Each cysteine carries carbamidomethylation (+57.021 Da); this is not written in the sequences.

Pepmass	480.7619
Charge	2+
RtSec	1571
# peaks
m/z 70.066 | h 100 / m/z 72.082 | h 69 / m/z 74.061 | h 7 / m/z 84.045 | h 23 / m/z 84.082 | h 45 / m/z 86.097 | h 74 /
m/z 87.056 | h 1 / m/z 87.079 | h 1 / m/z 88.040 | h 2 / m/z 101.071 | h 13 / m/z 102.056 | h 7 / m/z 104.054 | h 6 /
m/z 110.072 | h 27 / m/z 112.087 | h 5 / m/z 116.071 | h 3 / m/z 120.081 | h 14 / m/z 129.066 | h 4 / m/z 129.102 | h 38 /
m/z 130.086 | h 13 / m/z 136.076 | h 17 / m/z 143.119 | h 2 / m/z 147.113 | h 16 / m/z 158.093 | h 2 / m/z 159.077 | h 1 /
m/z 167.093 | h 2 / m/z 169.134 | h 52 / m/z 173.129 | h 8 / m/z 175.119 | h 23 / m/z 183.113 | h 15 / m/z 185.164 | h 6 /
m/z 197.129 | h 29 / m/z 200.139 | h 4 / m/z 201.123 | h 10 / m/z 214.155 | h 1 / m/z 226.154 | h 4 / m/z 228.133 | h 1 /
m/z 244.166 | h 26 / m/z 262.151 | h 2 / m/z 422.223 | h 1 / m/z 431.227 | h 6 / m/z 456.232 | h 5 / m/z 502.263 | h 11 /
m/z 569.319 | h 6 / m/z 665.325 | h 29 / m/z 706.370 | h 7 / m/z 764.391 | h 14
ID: VPVYSGNPK
P(correct): 0.99
PTMs: none
Theoretical neutral mass: 959.5076 Da
Matched intensity: 63%
Bonds covered: 6 of 8
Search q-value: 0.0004
Precursor neutral mass: 959.509 Da
Order taken from the database: S5-N7
Fragment assignments: immonium P at 70.066; immonium V at 72.082; immonium K-NH3 at 84.082; immonium N at 87.056; y(1)-H2O at 129.102; y(1)-NH3 at 130.086; immonium Y at 136.076; y(1) at 147.113; a(2) at 169.134; b(2) at 197.129; y(2)-H2O at 226.154; y(2) at 244.166; y(8)-H2O^2+ at 422.223; y(8)^2+ at 431.227; y(5) at 502.263; y(6) at 665.325; y(7) at 764.391

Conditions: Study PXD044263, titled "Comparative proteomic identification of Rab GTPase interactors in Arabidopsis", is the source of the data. The material is from Arabidopsis thaliana. Experimental condition: strain: Col-0; material: roots; treatment: naphthyl acetic acid; dose: 5 µM; time: 3 days after treatment (17 days growth); medium: 0.3x Murashige and Skoog, 1% sucrose, liquid; extract: anti-GFP co-immunoprecipitation of crosslinked microsomes. Cleavage enzyme: trypsin. Instrument = Q Exactive.